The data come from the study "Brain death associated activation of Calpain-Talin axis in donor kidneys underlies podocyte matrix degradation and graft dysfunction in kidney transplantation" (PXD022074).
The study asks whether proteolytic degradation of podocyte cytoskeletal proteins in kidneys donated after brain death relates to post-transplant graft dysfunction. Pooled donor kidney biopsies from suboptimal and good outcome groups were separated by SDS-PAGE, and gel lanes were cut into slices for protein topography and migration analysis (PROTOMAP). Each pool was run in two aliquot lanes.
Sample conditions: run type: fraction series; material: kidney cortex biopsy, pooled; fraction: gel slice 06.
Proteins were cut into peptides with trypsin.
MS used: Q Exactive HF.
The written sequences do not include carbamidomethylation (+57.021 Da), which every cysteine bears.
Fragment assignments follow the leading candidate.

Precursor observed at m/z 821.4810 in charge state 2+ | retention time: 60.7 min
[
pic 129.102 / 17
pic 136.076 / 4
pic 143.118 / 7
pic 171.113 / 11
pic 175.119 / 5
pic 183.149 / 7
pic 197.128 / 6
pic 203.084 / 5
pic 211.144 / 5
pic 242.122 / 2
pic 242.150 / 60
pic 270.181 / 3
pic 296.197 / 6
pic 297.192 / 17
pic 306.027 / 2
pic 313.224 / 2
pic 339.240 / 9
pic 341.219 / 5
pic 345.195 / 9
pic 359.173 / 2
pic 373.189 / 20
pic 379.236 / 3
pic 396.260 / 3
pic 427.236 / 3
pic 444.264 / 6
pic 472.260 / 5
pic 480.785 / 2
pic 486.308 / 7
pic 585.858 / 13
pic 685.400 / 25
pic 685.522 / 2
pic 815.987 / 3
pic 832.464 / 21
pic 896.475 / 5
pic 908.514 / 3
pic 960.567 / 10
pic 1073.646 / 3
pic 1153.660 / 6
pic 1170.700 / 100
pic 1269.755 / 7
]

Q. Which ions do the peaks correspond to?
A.
- 175.119: y1 +R
- 685.400: y7
- 832.464: y8 +F
- 960.567: y9 +K
- 480.785: y9++
- 1073.646: y10 +L
- 1170.700: y11 +P
- 585.858: y11++
- 1269.755: y12 +V
- 171.113: b2 +GL
- 242.150: b3 +A
- 373.189: b4 +M
- 472.260: b5 +V
- 143.118: a2
- 345.195: a4
- 444.264: a5
- 183.149: int(PL-CO)
- 197.128: int(VP)
- 203.084: int(AM)
- 211.144: int(PL)
- 270.181: int(VGL)
- 339.240: int(PLK)
- 486.308: int(PLKF)

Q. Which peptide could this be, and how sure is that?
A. GLAMVPLKFPVGLGSR 0.99

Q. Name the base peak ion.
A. The peak at m/z 1170.700 is the ion y11, which here means the last 11 residues (PLKFPVGLGSR), charge 1+.

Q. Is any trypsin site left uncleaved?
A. 1, after K8.

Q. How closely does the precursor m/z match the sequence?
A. The calculated value is m/z 821.4791, and the resulting error is +2.3 ppm.